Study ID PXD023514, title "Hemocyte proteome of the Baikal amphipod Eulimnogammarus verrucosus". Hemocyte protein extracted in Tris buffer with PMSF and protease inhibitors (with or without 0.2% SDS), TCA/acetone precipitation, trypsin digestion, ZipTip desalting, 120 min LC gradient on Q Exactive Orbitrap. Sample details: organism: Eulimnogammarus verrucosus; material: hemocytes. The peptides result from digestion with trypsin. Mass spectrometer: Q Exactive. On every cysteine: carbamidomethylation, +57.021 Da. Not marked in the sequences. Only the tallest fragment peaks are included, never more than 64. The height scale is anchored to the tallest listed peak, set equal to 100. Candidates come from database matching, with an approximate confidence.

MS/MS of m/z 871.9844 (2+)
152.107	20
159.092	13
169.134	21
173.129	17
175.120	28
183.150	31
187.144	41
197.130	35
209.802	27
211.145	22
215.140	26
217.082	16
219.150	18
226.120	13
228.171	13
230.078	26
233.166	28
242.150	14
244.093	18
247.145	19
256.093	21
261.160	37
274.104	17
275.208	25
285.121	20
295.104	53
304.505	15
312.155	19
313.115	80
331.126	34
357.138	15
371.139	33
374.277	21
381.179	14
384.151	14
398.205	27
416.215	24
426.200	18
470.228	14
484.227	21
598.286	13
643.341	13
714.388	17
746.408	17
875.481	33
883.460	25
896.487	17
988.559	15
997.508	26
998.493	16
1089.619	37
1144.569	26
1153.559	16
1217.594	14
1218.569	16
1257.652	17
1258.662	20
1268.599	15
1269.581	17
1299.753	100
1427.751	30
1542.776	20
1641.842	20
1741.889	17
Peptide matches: {"EGGSIPITITLQEVTGK": "fairly high, 90%"}
PTMs: none | Theoretical neutral mass: 1741.9462 Da | Matched intensity: 23% | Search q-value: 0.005 | Measured neutral mass: 1741.954 Da
Identified fragments: 1299.753 -> y12; 313.115 -> b4-18; 1089.619 -> y10; 331.126 -> b4; 875.481 -> y8; 426.200 -> b5-18; 244.093 -> b3; 988.559 -> y9; 643.341 -> y6-18